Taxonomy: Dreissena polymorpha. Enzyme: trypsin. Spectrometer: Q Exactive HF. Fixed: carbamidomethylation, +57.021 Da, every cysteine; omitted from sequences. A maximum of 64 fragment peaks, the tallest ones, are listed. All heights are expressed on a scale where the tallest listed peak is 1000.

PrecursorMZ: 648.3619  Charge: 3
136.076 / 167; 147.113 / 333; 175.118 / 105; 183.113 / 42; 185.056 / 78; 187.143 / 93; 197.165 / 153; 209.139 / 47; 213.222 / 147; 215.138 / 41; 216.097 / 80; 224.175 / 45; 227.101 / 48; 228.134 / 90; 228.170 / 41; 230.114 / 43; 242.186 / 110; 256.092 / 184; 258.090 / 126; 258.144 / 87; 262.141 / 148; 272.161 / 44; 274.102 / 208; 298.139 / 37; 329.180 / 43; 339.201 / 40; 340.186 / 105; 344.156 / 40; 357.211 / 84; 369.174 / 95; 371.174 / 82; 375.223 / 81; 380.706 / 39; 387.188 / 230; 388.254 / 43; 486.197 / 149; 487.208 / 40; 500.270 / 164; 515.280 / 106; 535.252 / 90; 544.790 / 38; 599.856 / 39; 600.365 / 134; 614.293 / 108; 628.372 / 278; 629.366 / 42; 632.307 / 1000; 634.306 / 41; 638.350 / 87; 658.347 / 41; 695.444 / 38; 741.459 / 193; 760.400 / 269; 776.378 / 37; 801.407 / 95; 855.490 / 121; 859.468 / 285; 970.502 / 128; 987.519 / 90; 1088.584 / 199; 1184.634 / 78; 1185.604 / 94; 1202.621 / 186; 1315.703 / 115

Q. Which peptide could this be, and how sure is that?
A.
1) KLDSALLNTQVKPCLDK (prob. 0.99)

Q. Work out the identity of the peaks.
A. 147.113: y1, 216.097: internal NT, 224.175: b2-H2O, 228.134: internal LN, 228.170: internal VK, 230.114: internal TQ, 242.186: b2, 256.092: internal DSA-H2O, 258.090: internal PC, 258.144: b5++, 262.141: y2, 272.161: internal SAL, 274.102: internal DSA, 329.180: internal LNT, 339.201: b3-H2O, 340.186: b3-NH3, 344.156: internal NTQ, 357.211: b3, 371.174: internal PCL, 375.223: y3, 380.706: y6++, 387.188: internal LDSA, 486.197: internal PCLD, 515.280: b5, 535.252: y4, 544.790: y9++, 614.293: y5-H2O, 628.372: b6, 632.307: y5, 658.347: y11++, 741.459: b7, 760.400: y6, 855.490: b8, 859.468: y7, 970.502: y8-NH3, 987.519: y8, 1088.584: y9, 1185.604: y10-NH3, 1202.621: y10, 1315.703: y11